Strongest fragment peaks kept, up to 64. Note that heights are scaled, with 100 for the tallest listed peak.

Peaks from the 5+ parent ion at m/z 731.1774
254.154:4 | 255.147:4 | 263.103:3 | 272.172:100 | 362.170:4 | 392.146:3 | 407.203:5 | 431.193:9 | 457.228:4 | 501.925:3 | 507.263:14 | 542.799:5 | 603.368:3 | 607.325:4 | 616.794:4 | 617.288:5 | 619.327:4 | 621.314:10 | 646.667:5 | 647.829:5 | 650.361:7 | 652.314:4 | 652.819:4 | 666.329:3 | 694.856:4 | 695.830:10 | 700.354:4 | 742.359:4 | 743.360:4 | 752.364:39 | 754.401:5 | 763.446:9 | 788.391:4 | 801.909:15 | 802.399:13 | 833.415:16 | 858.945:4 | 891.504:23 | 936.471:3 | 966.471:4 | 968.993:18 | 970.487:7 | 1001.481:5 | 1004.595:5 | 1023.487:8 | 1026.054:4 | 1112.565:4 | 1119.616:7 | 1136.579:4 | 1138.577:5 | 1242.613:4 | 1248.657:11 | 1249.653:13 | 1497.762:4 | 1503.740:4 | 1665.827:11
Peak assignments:
* 272.172 = y2
* 1001.481 = y9
* 619.327 = y11(2+)
* 647.829 = y12(2+)
* 968.993 = y18(2+)
* 507.263 = b9(2+)
* 1112.565 = b10
* 621.314 = b11(2+)
* 694.856 = b12(2+)
* 1503.740 = b13
* 752.364 = b13(2+)
* 801.909 = b14(2+)
* 255.147 = y2-NH3
* 802.399 = y15-H2O(2+)
* 254.154 = b3-H2O
* 743.360 = b13-H2O(2+)
* 263.103 = int(FD)
* 362.170 = int(FDV)
* 392.146 = int(EFD)
* 431.193 = int(PAFD)
* 742.359 = int(PHLHQE)
Sequence: LSAPHLHQEVEFDVLPAFDVLGHVNTSSKPDPR
Posterior probability: 0.90
Competing matches: none close
Chemical formula: C164H251N45O50; Calculated monoisotopic mass: 3650.8481 Da; Precursor mass error: +0.7 ppm; Backbone bonds with an ion: 11 of 32; Source protein: 2'-5'-oligoadenylate synthase 1A (Oas1a, P11928); Position in protein: 137-169; Species: Mus musculus; Observed mass: 3650.851 Da; Residues the ladder does not order: L1-E9, P16-L21, H23-V24, N25-D31, P32-R33
Likely co-fragmented peptide: VLEDIQLNLFTR, charge 2, m/z 730.91; its peaks: b4 457.228, y5 650.361, y6 763.446, y7 891.504, y8 1004.595, y9 1119.616, y10 1248.657

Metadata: The sample was obtained from Mus musculus. Protease used: trypsin. Precursors were fragmented using HCD; instrument: Orbitrap Exploris 480.